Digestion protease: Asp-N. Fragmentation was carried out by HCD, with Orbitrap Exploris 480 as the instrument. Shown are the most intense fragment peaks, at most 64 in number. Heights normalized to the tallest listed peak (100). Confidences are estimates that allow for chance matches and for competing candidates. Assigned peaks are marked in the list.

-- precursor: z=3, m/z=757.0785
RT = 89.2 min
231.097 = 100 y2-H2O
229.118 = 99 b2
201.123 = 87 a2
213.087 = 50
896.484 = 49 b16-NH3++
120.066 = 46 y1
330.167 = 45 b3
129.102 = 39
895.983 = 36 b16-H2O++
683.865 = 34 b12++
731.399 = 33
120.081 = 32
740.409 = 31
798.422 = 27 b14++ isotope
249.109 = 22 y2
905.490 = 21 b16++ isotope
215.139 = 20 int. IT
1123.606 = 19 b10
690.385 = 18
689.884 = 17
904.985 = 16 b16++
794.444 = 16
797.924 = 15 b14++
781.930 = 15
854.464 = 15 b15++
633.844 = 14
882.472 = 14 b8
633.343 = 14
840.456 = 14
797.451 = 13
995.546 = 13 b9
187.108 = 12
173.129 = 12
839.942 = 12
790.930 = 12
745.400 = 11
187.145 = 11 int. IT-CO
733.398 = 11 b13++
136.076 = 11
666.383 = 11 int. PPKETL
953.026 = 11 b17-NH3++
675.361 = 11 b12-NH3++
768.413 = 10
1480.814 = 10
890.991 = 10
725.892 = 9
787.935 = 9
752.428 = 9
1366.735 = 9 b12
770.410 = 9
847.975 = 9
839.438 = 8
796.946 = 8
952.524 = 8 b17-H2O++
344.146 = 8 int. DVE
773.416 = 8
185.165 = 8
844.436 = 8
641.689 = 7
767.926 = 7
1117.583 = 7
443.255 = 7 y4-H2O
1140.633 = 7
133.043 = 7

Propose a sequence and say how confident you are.
#1 DITPPKETLQKDVEITIVET, very high

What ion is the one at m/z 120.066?
mz=120.066; ion=y1; description=the last residue (T), charge 1+